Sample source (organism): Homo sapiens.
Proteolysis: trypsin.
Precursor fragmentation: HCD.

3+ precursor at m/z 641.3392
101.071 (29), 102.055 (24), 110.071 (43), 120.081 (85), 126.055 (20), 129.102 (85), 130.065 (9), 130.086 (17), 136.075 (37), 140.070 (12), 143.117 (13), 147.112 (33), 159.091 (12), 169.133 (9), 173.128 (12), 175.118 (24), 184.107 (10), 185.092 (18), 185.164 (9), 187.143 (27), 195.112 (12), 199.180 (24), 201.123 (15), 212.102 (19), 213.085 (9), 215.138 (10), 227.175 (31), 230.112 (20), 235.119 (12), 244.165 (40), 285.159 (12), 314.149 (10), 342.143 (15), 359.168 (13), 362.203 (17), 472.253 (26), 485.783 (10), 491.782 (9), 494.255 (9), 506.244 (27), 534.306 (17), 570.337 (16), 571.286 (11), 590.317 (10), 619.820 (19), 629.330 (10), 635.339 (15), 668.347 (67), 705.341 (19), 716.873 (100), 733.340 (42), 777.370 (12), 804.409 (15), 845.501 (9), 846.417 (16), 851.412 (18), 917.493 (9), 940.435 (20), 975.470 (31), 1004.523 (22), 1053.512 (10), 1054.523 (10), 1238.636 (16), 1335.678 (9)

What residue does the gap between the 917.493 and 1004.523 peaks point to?
A difference of 87.030 is observed; it matches serine (S), residue mass 87.032.

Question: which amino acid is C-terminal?
Residue: lysine (K).

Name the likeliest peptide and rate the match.
QTFLPPPHSIVDEVSQK (prob. 99%)

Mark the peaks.
147.112 y1
362.203 y3
590.317 y5
705.341 y6
804.409 y7
917.493 y8
1004.523 y9
1238.636 y11
619.820 y11(2+)
1335.678 y12
668.347 y12(2+)
716.873 y13(2+)
230.112 b2
129.102 y1-H2O
130.086 y1-NH3
212.102 b2-H2O
213.085 b2-NH3
359.168 b3-H2O
472.253 b4-H2O
494.255 b9-H2O(2+)
101.071 a1
635.339 p-H2O(3+)
173.128 int(SI-CO)
195.112 int(PP)
201.123 int(SI)
235.119 int(PH)
534.306 int(PHSIV)
102.055 E immonium
110.071 H immonium
120.081 F immonium

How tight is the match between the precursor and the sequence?
m/z calculated: 641.3388. Resulting error: +0.6 ppm.